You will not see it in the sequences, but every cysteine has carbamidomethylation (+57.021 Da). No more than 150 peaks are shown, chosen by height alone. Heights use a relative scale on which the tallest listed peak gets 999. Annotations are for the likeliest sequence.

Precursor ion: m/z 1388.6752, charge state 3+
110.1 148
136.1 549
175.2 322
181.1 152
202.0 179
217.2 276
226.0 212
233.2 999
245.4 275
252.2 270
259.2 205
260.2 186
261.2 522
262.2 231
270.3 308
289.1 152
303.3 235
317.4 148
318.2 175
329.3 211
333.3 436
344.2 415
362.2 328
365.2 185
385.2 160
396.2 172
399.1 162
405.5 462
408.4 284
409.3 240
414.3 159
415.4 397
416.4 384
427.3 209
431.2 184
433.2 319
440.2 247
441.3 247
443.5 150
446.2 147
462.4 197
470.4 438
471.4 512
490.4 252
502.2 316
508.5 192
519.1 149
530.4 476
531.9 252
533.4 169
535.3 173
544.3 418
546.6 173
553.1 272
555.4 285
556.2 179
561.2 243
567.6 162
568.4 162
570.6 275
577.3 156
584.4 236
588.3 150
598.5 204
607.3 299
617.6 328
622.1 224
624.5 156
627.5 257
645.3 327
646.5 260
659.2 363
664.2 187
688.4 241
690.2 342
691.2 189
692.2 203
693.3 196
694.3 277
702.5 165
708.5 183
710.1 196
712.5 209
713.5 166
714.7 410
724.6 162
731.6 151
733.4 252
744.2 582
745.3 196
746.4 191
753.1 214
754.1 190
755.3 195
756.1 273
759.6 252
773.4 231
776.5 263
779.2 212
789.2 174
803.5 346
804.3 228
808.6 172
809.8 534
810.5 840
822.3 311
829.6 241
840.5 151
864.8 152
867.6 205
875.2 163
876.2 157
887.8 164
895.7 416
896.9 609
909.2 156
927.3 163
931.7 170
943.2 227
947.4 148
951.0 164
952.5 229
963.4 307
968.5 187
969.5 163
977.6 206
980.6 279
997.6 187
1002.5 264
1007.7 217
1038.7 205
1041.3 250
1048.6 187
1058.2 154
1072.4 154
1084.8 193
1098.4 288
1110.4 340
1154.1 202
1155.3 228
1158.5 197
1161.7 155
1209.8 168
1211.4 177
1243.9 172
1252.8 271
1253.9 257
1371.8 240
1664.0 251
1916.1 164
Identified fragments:
303.3 → y2 +RK
867.6 → y7
968.5 → y8 +T
1252.8 → y11 +GNL
1110.4 → y20^2
1154.1 → y21^2 +S
1211.4 → y22^2 +N
261.2 → b2 +YP
362.2 → b3 +T
433.2 → b4 +A
490.4 → b5 +G
577.3 → b6 +S
664.2 → b7 +S
822.3 → b9 +SA
344.2 → b3-H2O
233.2 → a2
110.1 → H immonium
136.1 → Y immonium
1253.9 → y11 iso1
Top candidate: YPTAGSSSASEAQPFYVNSPYGITLAHN(+0.98)GNLTNAHELRK 85% / YPTAGSSSASEAQPFYVNSPYGITLAHNGN(+0.98)LTNAHELRK 10%
Same sequence; the site is what is uncertain.
Chemical formula: C183H275N51O61
Mass error: +1.3 ppm
Intensity explained: 16%
Cleavages seen: 14 of 38
Precursor neutral mass: 4163.004 Da
Residues the ladder does not order: Y1-P2, S8-A9, S10-V17, P20-N28, G29-L31, N33-L37, R38-K39

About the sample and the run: Biological source: Salmonella phage SPN3US. Sample conditions: material: cells; medium: M9CA medium with glucose. Digestion was done with trypsin. MS used: Orbitrap Fusion Lumos. Low-resolution MS/MS; allow 0.5 m/z on fragment masses.